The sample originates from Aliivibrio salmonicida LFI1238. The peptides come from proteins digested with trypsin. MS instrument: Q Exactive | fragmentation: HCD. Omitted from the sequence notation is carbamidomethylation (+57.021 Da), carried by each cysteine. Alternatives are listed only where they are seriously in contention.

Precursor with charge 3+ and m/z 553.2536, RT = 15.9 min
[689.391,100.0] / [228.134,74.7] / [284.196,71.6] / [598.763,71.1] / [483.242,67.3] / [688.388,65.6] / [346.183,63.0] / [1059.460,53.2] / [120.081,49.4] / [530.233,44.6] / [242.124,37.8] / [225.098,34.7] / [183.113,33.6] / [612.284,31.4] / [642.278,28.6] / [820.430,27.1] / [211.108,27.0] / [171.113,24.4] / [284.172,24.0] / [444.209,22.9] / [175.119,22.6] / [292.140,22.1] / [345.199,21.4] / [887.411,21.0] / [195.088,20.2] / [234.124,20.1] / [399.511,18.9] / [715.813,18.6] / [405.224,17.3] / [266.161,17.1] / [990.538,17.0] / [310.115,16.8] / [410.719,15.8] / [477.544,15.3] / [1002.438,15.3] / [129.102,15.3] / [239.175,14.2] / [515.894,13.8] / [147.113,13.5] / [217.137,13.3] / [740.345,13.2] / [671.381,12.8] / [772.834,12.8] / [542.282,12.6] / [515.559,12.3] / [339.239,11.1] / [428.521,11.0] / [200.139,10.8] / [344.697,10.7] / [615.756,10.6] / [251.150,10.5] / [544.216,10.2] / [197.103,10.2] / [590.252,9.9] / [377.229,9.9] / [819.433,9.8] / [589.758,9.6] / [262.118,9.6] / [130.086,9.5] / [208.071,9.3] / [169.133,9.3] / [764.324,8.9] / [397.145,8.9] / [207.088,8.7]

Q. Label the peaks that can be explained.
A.
mz,ion
228.134,b2
598.763,y10^2+
483.242,y4
346.183,y3
1059.460,y9
120.081,Imm-F
530.233,y9^2+
242.124,y4^2+
225.098,internal SH
612.284,y5
642.278,y11^2+
211.108,b2-NH3
444.209,y7^2+
175.119,y1
887.411,y7
195.088,internal HG
234.124,internal NF-CO
715.813,y12^2+
310.115,internal HGD
477.544,y12^3+
1002.438,y8
515.894,y13^3+ M+1
740.345,y6
772.834,y13^2+
515.559,y13^3+
428.521,y11^3+
200.139,a2
197.103,internal SH-CO
590.252,y10-NH3^2+
589.758,y10-H2O^2+
262.118,internal NF
764.324,y13-NH3^2+
397.145,internal SHGD
207.088,internal SH-H2O

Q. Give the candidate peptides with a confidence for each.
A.
* LNFSHGDFQEHGNR (confidence 99%)